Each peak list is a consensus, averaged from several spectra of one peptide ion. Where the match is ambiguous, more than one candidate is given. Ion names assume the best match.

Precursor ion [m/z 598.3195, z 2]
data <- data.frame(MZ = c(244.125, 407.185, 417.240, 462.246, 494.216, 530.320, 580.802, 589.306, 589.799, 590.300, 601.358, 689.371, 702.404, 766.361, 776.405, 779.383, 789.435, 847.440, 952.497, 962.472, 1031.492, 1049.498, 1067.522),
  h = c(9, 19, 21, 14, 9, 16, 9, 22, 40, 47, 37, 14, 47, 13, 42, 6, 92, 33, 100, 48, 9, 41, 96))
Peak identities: y3 +LER (417.240), y4 +I (530.320), y5 +A (601.358), y6 +T (702.404), y7 +S (789.435), y8 +Y (952.497), y9 +D (1067.522), b2 +KD (244.125), b3 +Y (407.185), b4 +S (494.216), b7 +TAI (779.383), p-H2O^2 (589.306), p-NH3^2 (589.799), p-NH3^2 iso1 (590.300)
Suggested sequence: KDYSTAILER (high, 99%)
Calculated mass: 1194.6245 Da

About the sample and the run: Source organism: Zea mays. Frag. method: CID.